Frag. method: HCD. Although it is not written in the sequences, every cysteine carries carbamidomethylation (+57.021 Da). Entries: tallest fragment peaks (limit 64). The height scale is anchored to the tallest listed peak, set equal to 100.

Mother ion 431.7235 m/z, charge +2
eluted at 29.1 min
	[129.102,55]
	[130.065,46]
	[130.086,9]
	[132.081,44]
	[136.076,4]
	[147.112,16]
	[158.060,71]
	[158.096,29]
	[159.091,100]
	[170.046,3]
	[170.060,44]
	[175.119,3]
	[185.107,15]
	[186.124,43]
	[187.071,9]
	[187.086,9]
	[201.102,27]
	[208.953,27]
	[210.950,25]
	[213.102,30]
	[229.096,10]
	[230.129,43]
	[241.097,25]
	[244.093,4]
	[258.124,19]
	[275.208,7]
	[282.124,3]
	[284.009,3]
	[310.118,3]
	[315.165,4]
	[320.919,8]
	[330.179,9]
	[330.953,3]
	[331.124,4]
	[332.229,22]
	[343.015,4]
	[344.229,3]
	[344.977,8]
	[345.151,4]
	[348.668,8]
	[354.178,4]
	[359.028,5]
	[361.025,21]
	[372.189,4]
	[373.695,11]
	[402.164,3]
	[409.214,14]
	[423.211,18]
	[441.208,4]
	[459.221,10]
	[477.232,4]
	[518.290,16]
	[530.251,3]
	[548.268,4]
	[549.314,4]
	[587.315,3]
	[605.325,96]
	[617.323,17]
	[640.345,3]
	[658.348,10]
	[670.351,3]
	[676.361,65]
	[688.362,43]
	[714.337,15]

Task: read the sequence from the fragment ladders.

Precursor record: m/z 431.7235 | charge 2+ | neutral mass 861.432 Da.

The y ions, taken from the C-terminus, build up from water plus a proton (19.018):
y1 147.112: +128.094 = K
y2 275.208: +128.096 = K
y3 332.229: +57.021 = G
y ion 605.325: +273.096 = a gap, perhaps C(+57.02) + L/I, or S + W
y ion 676.361: +71.036 = A
Delta mass, final y ion to intact peptide (MH+): 186.08 = W

What the steps support is WA(273.096 Da)GKK; they leave the rest open.

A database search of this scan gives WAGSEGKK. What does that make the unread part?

Gap 273.096 -> GSE (273.096)
Calculated mass 861.434 Da; observed 861.432 Da.

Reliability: fairly confident, 95%
Peak annotations: 147.112 (y1) | 275.208 (y2) | 332.229 (y3) | 605.325 (y6) | 676.361 (y7) | 258.124 (b2) | 129.102 (y1-H2O) | 130.086 (y1-NH3) | 587.315 (y6-H2O) | 658.348 (y7-H2O) | 230.129 (a2) | 423.211 (precursor-NH3++) | 315.165 (int(EGK)) | 331.124 (int(GSEG)) | 159.091 (W immonium)